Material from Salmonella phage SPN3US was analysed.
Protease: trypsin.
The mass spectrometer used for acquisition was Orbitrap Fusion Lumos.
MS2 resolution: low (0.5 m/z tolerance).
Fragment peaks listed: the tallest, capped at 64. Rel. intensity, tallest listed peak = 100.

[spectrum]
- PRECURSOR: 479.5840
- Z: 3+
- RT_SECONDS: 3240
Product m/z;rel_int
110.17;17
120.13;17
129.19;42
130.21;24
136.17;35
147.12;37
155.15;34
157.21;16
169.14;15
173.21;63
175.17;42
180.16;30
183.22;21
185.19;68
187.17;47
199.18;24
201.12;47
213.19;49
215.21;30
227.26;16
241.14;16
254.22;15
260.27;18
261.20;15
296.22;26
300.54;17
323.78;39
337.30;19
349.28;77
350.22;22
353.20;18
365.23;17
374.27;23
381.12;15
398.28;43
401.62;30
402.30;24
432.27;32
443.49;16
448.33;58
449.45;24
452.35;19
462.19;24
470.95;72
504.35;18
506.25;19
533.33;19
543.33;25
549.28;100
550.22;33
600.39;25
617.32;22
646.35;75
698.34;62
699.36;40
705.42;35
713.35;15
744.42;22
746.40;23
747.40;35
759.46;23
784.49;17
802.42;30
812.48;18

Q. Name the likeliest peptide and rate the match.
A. EALGYTPGVTVSSR (prob. 0.99)

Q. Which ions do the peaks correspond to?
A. 136.17 = immonium Y; 173.21 = a2; 175.17 = y1; 201.12 = b2; 296.22 = b3-H2O; 349.28 = y3; 350.22 = y3 iso1; 353.20 = y7^2+ or b4-H2O; 448.33 = y4; 449.45 = y4 iso1; 452.35 = y9^2+; 506.25 = a5; 549.28 = y5; 550.22 = y5 iso1; 617.32 = b6-H2O; 705.42 = y7; 784.49 = y8-H2O; 802.42 = y8

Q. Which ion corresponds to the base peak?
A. That peak, m/z 549.28, is y5: the last 5 residues (TVSSR), charge 1+.

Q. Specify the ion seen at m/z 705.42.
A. m/z 705.42, ion y7, the last 7 residues (GVTVSSR), charge 1+.